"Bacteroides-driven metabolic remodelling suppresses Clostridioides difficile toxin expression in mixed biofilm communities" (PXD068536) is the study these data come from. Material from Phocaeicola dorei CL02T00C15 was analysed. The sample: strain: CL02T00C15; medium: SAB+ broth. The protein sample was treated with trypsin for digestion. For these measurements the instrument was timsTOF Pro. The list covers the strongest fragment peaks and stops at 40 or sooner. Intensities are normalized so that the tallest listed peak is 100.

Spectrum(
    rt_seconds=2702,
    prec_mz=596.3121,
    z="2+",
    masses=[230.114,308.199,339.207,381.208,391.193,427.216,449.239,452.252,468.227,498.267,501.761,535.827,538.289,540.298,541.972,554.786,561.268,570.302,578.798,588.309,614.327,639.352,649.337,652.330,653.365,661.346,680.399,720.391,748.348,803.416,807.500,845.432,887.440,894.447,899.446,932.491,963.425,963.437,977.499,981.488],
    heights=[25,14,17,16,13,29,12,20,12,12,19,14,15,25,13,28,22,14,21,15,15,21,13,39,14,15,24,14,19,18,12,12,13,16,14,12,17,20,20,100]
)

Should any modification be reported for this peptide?
Nope.

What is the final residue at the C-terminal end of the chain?
Lysine (K)

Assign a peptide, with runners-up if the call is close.
PISELAEAFSK [99%]

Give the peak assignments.
y3 381.208
b4 427.216
y4 452.252
b5 540.298
y6 652.330
y8 894.447
y9 981.488

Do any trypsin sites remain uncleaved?
No missed cleavages.

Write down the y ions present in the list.
y3, y4, y6, y8 and y9.